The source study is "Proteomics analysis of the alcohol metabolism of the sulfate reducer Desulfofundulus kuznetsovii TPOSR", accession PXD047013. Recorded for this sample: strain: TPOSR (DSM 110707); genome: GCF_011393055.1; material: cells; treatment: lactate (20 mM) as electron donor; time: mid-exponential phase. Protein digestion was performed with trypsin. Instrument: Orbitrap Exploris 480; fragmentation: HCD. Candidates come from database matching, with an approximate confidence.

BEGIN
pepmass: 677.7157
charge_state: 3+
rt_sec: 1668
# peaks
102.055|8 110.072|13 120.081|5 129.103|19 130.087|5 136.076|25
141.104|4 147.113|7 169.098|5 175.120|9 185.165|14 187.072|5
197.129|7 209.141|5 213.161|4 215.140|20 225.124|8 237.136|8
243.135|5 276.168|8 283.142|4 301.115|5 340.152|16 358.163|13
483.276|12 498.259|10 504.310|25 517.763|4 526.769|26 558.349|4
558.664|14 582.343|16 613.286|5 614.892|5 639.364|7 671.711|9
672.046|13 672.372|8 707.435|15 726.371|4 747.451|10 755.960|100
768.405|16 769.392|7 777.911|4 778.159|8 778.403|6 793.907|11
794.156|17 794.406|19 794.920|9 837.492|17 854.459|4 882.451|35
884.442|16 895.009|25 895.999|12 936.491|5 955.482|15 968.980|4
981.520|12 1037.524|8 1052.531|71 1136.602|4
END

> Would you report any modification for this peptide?
None.

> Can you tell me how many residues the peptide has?
17 amino acid residues.

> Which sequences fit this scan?
ELDYPGQIKVTIIRETR [99%]

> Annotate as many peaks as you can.
a1 = 102.055; Y immonium = 136.076; y1 = 175.120; a2 = 215.140; b2-H2O = 225.124; b2 = 243.135; y2 = 276.168; PGQ internal = 283.142; b3-H2O = 340.152; b3 = 358.163; y9++ = 558.349; y14+++ = 558.664; y10++ = 614.892; precursor-H2O+++ = 671.711; precursor-NH3+++ = 672.046; y12++ = 707.435; y13-NH3++ = 747.451; y13++ = 755.960; y14++ = 837.492; y15++ = 895.009